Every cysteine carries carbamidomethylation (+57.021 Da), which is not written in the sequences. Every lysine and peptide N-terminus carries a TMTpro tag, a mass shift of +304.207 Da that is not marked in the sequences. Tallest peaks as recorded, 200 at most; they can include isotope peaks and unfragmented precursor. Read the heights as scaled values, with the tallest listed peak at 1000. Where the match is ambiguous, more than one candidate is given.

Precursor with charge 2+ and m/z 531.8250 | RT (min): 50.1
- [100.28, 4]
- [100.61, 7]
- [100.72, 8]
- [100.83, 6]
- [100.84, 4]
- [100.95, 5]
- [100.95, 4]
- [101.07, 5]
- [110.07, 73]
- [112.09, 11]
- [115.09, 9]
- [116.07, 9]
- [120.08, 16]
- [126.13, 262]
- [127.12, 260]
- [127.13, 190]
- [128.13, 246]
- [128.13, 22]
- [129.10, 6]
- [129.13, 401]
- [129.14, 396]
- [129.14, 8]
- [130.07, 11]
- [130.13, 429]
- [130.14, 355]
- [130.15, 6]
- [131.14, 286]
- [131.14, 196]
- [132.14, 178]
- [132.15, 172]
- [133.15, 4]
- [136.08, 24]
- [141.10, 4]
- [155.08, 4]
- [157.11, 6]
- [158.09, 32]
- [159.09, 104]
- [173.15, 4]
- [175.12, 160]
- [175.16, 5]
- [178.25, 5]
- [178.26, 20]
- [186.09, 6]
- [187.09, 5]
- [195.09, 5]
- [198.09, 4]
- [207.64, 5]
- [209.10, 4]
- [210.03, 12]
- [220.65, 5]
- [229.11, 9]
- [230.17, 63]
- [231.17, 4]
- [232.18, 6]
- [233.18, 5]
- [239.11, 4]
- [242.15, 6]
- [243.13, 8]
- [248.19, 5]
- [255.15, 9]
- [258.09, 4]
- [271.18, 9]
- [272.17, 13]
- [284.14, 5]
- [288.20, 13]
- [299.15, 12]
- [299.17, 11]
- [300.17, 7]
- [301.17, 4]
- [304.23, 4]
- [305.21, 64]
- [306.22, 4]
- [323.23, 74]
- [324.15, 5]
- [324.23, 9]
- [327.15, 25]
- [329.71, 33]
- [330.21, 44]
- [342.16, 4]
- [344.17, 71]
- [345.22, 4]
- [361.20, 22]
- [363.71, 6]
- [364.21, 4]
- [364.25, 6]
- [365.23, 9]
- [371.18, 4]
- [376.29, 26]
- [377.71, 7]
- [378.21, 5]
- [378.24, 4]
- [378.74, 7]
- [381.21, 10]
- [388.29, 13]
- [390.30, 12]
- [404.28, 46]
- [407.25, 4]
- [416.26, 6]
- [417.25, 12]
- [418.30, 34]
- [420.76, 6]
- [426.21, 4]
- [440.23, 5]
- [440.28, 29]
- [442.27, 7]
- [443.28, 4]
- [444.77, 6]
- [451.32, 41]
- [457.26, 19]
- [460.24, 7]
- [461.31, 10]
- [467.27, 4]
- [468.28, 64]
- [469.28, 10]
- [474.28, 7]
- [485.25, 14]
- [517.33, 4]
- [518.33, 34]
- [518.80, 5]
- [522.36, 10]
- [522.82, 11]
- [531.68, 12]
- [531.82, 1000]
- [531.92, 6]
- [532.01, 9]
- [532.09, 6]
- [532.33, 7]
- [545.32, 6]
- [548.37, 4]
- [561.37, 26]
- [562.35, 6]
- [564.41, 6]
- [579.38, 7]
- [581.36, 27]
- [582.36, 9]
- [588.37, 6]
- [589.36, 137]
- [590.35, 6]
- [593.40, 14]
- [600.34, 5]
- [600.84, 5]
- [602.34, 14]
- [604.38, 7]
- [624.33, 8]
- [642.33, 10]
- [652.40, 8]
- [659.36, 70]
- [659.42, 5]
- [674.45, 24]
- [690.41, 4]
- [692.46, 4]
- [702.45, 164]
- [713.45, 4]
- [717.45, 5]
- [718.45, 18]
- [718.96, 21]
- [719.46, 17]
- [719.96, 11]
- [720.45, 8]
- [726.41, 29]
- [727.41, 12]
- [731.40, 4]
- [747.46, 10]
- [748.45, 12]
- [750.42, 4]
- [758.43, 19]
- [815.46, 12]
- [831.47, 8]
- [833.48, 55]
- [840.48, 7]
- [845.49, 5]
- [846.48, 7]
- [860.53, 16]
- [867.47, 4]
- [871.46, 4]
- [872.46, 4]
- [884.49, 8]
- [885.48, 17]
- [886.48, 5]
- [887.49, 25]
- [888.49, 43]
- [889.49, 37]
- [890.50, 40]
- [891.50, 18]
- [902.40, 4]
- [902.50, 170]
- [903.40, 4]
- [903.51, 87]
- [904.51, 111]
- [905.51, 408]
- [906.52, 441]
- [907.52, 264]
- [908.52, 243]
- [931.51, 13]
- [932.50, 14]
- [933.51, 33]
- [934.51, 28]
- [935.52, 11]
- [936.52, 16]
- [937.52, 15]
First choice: VGGALWR (confidence 0.99)
Elemental formula: C43[13C]7H80N12[15N]2O11; Monoisotopic mass: 1061.6307 Da; Mass error: +4.5 ppm; Matched intensity: 61%; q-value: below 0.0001; Species: Mus musculus; Measured neutral mass: 1061.635 Da; Order not shown by the fragments: none
Peak identities: y1 (175.12), y2 (361.20), y3 (474.28), y4 (545.32), y5 (602.34), y6 (659.36), b1 (404.28), b2 (461.31), b3 (518.33), b4 (589.36), b5 (702.45), y1-H2O (157.11), y1-NH3 (158.09), y2-NH3 (344.17), y3-NH3 (457.26), y6-NH3 (642.33), a1 (376.29), a4 (561.37), a5 (674.45), prec-H2O(2+) (522.82), prec(2+) (531.82), internal GGA (186.09), internal GAL (242.15), internal GGAL (299.17), imm. R-NH3 (112.09), imm. W (159.09), whole tag (305.21), reporter ion (126.13), reporter ion (127.12), reporter ion (127.13), reporter ion (128.13), reporter ion (128.13), reporter ion (129.13), reporter ion (129.14), reporter ion (129.14), reporter ion (130.13), reporter ion (130.14), reporter ion (130.15), reporter ion (131.14), reporter ion (131.14), reporter ion (132.14), reporter ion (132.15), reporter ion (133.15), whole tag+i (306.22)

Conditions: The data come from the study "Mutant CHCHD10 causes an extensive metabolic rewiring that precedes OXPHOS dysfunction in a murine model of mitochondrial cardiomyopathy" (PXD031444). The sample derives from Mus musculus. Protein digestion was performed with trypsin. Instrument: Orbitrap Fusion Lumos; fragmentation: HCD.